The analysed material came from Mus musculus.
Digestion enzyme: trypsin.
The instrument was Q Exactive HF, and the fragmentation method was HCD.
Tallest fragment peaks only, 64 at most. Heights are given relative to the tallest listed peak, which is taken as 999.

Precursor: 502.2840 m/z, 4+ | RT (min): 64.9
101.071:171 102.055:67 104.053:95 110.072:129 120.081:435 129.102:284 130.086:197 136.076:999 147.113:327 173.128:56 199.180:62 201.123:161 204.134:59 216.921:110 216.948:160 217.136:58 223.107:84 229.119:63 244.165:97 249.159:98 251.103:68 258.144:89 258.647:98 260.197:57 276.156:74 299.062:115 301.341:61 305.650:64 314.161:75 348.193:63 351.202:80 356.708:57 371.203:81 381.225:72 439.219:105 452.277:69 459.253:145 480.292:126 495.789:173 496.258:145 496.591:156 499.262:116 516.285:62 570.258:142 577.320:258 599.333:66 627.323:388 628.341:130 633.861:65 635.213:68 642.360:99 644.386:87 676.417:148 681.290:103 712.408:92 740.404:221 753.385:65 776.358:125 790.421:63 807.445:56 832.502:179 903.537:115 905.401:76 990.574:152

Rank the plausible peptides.
VRDQQLIYSAGVYRLPK
Confidence: 0.99

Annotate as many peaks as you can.
ion	m/z
Imm-Y	136.076
b2-NH3^2	120.081
b5	627.323
y1	147.113
y1-H2O	129.102
y10^2	577.320
b6	740.404
y1-NH3	130.086
y7	832.502
y9^2	495.789
Imm-Q	101.071
y9	990.574
y5	676.417
b4	499.262
y8	903.537
y2	244.165
a6	712.408
YS-CO internal	223.107
b3	371.203
b5^2	314.161
y8^2	452.277
YS internal	251.103
y11^2	633.861
b5-NH3^2	305.650

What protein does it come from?
Anaphase-promoting complex subunit 2 (Anapc2, Q8BZQ7), residues 818 to 834.

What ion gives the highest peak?
The peak at m/z 136.076 is the ion Imm-Y, which here means the immonium ion of tyrosine.